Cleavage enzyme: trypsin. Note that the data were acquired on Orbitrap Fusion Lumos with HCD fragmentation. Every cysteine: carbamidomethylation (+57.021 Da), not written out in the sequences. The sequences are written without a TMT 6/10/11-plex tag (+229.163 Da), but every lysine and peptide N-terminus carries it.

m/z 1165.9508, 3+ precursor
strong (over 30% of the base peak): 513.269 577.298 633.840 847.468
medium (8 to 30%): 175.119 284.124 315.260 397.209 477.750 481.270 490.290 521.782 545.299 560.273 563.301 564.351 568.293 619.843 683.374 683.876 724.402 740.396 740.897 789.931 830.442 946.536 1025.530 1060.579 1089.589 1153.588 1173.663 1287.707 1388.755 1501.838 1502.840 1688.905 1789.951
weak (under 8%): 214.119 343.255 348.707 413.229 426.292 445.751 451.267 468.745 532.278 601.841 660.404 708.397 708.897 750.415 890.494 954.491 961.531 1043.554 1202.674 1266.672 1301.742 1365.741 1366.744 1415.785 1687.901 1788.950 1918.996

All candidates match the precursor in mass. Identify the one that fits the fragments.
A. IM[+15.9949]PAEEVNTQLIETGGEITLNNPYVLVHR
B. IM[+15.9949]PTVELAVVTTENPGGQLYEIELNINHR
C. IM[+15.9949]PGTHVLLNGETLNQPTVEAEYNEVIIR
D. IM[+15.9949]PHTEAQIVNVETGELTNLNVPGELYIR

Result: D, IM[+15.9949]PHTEAQIVNVETGELTNLNVPGELYIR.

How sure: 99%
Fragment annotation: 175.119: y1 | 214.119: VN internal | 284.124: PGE internal | 315.260: a1 | 343.255: b1 | 397.209: PGEL internal | 413.229: b5 2+ | 426.292: b2-CH4SO | 451.267: y3 | 468.745: b6-H2O 2+ | 477.750: b6 2+ | 490.290: b2 | 513.269: b7 2+ | 560.273: PGELY internal | 564.351: y4 | 568.293: b8-H2O 2+ | 577.298: b8 2+ | 633.840: b9 2+ | 660.404: b4-CH4SO | 683.374: b10 2+ | 683.876: b10 2+ iso1 | 724.402: b4 | 740.396: b11 2+ | 740.897: b11 2+ iso1 | 750.415: y6 | 789.931: b12 2+ | 830.442: y7-NH3 | 847.468: y7 | 890.494: b6-CH4SO | 946.536: y8 | 954.491: b6 | 961.531: b7-CH4SO | 1025.530: b7 | 1043.554: y9-NH3 | 1060.579: y9 | 1089.589: b8-CH4SO | 1153.588: b8 | 1173.663: y10 | 1202.674: b9-CH4SO | 1266.672: b9 | 1287.707: y11 | 1301.742: b10-CH4SO | 1365.741: b10 | 1366.744: b10 iso1 | 1388.755: y12 | 1415.785: b11-CH4SO | 1501.838: y13 | 1502.840: y13 iso1 | 1687.901: y15 | 1688.905: y15 iso1 | 1788.950: y16 | 1789.951: y16 iso1